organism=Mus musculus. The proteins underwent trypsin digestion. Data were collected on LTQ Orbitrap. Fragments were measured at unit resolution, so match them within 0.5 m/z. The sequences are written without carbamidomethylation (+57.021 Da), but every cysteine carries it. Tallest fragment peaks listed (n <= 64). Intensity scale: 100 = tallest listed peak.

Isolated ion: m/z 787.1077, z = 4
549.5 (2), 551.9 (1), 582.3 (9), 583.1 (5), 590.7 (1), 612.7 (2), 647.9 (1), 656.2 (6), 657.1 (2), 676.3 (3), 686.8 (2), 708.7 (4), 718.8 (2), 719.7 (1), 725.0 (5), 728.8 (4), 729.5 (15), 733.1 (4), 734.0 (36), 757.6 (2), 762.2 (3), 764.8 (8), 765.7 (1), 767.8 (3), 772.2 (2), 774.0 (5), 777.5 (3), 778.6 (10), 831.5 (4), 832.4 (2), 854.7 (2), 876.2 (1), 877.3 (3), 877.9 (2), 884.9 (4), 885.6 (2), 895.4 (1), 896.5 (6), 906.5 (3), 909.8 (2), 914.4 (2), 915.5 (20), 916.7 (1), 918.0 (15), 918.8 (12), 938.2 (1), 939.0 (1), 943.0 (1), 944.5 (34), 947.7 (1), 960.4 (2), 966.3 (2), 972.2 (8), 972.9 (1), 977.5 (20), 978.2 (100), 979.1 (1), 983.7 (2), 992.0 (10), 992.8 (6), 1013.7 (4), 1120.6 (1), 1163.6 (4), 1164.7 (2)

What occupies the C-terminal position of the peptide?
Lysine (K)

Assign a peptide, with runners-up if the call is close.
TLTSGGHAEHEGK[+6.0201]PYCNHPCYSAMFGPK[+6.0201]
Est. probability: 0.99

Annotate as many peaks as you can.
y8 (906.5), y10 (1163.6), y10++ (582.3), y15++ (918.0), y17++ (1013.7), y25+++ (944.5), y26+++ (978.2), b18++ (992.0), y10 isotope (1164.7)

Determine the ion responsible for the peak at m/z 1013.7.
m/z 1013.7 is identified as y17++, representing the last 17 residues (GKPYCNHPCYSAMFGPK), charge 2+.

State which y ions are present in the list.
y8, y10, y15, y17, y25 and y26.

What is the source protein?
Cysteine-rich protein 1 (Crip1, P63254), residues 37 to 64.